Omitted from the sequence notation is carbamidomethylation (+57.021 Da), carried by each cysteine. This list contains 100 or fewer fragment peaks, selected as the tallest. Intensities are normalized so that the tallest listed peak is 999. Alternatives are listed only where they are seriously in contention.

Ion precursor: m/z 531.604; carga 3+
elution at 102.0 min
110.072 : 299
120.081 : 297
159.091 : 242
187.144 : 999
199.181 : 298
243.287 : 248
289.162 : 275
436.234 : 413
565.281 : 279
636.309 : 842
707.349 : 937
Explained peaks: 120.081 (F immonium), 187.144 (a2), 289.162 (y3), 436.234 (y4), 565.281 (y5), 636.309 (y6), 707.349 (y7)
First choice: TLDDAVATVAAEFGGR (0.90)
Chemical formula: C68H109N19O25
Calculated monoisotopic mass: 1591.7842 Da
Backbone bonds with an ion: 5 of 15
Neutral mass: 1591.790 Da
Residues whose order the peaks leave open: T1-V9, G14-R16

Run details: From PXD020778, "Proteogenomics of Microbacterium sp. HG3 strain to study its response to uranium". Source organism: Microbacterium sp. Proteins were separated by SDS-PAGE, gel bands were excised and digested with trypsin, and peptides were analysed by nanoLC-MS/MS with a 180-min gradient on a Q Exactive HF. The proteins underwent trypsin digestion. Instrument for these spectra: Q Exactive HF.